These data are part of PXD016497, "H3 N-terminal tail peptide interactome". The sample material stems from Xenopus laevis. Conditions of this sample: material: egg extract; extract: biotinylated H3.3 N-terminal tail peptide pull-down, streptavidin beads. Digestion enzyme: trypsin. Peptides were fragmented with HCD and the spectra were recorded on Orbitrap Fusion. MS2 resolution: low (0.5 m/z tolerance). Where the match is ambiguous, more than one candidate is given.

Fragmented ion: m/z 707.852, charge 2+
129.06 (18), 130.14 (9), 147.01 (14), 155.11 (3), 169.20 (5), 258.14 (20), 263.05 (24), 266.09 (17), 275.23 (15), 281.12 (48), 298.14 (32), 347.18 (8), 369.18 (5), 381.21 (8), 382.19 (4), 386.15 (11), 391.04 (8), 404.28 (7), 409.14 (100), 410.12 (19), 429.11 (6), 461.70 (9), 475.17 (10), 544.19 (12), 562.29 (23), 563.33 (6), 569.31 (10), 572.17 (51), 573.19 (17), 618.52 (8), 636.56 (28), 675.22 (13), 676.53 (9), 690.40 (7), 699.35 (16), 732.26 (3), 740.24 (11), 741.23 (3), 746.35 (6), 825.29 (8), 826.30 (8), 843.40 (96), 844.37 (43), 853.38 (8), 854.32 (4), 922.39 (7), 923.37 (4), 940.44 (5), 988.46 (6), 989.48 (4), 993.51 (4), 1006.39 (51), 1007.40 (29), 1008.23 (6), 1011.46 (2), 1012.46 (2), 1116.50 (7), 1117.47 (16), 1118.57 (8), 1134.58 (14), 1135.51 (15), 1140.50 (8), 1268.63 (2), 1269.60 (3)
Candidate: [+42.0106]-THQYPALSAEQK (firm)
PTMs: acetylation on the N-terminus
Calculated mass: 1413.6888 Da
Share of listed intensity explained: 80%
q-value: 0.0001
Precursor neutral mass: 1413.689 Da
Order not shown by the fragments: none
Labelled peaks: y1 at 147.01, y2 at 275.23, y3 at 404.28, y4 at 475.17, y5 at 562.29, y6 at 675.22, y7 at 746.35, y8 at 843.40, y9 at 1006.39, y10 at 1134.58, y11++ at 636.56, b2 at 281.12, b3 at 409.14, b4 at 572.17, b6 at 740.24, b7 at 853.38, b8 at 940.44, b9 at 1011.46, b10 at 1140.50, b11 at 1268.63, y1-H2O at 129.06, y2-NH3 at 258.14, y3-H2O at 386.15, y8-NH3 at 826.30, y9-H2O at 988.46, y10-H2O at 1116.50, y10-NH3 at 1117.47, b2-H2O at 263.05, b3-H2O at 391.04, b8-H2O at 922.39, b9-H2O at 993.51, a3 at 381.21, a4 or y5-H2O at 544.19, b3 isotope at 410.12, y5 isotope at 563.33, b4 isotope at 573.19, b6 isotope at 741.23, y8 isotope at 844.37, b7 isotope at 854.32, y9 isotope at 1007.40, y10-NH3 isotope at 1118.57